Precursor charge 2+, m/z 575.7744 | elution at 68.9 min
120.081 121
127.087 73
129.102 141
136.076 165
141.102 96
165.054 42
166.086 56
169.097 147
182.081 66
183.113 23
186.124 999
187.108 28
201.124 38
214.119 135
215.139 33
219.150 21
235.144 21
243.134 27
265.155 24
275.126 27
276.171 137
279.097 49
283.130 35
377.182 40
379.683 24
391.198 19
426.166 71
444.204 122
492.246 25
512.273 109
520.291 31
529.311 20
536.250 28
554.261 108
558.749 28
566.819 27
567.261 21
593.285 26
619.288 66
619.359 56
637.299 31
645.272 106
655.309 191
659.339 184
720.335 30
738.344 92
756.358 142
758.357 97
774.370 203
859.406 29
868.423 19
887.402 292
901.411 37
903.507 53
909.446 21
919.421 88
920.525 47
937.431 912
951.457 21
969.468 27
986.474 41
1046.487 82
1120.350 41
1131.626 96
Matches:
1. NVYDFKTTY, very strong, 99%
Modified residues: none | Chemical formula: C54H75N11O17 | Calculated monoisotopic mass: 1149.5342 Da | Backbone bonds with an ion: 6 of 8 | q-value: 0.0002 | Residues the ladder does not order: N1-V2, K6-T7
Assignments: 120.081 [Imm-F], 136.076 [Imm-Y], 182.081 [y1], 186.124 [a2], 214.119 [b2], 276.171 [int(FK)], 279.097 [int(YD)], 283.130 [y2], 377.182 [b3], 391.198 [int(DFK)], 426.166 [int(YDF)], 492.246 [int(DFKT)], 512.273 [y4], 554.261 [int(YDFK)], 567.261 [parent-NH3 2+], 659.339 [y5], 756.358 [y6-H2O], 774.370 [y6], 868.423 [b7], 919.421 [y7-H2O], 937.431 [y7], 951.457 [b8-H2O], 969.468 [b8]

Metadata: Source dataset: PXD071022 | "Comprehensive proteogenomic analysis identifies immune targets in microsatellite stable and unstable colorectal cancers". Material from Homo sapiens was analysed. Recorded for this sample: material: primary tumor tissue (colon); clinical group: colorectal adenocarcinoma; extract: HLA class I peptides (W6/32 immunoprecipitation). Was there a digestion step? No, the peptides were measured without protease treatment. The spectra were recorded on Orbitrap Ascend.